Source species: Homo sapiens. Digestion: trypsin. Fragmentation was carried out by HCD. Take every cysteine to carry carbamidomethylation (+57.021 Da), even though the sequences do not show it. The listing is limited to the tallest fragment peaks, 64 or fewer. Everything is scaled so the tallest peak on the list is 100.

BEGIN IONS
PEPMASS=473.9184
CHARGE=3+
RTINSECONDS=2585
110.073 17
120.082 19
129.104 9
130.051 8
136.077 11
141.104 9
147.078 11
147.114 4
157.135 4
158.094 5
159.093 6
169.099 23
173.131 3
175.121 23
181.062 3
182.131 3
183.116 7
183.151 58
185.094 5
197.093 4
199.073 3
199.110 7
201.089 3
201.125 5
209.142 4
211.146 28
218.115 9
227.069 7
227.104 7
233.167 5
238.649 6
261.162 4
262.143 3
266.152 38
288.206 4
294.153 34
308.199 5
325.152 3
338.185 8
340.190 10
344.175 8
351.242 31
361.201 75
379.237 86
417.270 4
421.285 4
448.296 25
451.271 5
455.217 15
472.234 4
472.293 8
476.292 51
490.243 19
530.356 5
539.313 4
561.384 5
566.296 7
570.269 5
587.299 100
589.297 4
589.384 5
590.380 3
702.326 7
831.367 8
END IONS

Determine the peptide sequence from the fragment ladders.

Converting the precursor at m/z 473.9184 (3+) to neutral mass gives 1418.733 Da.

y series from the C-terminal end, starting value H2O + H+ (19.018):
y1 175.121: +156.103 = R
y2 361.201: +186.080 = W
y3 490.243: +129.042 = E
y4 587.299: +97.056 = P
y5 702.326: +115.027 = D
y6 831.367: +129.041 = E
Intact peptide (MH+) less the final y ion: 588.37 = an unresolved gap

With a proton (1.007) as the starting point, the b ladder from the N-terminus reads:
b2 169.099: +168.092 = tentatively A + P, order unknown
b3 266.152: +97.053 = P
b4 379.237: +113.085 = L/I
b5 476.292: +97.055 = P

From b 476.292, y 831.367 and the neutral mass: 113.09 = L/I

What the steps support is <168.092>PLPLEDPEWR; they leave the rest open. Leu and Ile weigh the same, so both are written L.

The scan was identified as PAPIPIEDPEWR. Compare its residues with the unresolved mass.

- PA: calculated 168.090, observed 168.092
Total: 1418.719 Da calculated, 1418.733 Da from the precursor.

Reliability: 99%
Identified fragments:
ion	m/z
y(4)	587.30
b(4)	379.24
y(2)	361.20
internal-PI-28	183.15
b(5)	476.29
b(3)	266.15
y(4)^2	294.15
a(4)	351.24
internal-PI	211.15
a(5)	448.30
y(1)	175.12
b(2)	169.10
y(3)	490.24
internal-PIED	455.22
internal-PIE	340.19
a(2)	141.10
y(6)	831.37
y(2)-17	344.18
internal-PE	227.10
y(5)	702.33
internal-PE-28	199.11
imm(W)	159.09
y(4)-17	570.27
internal-PIP	308.20
y(1)-17	158.09
y(3)-18	472.23
internal-PIPI	421.29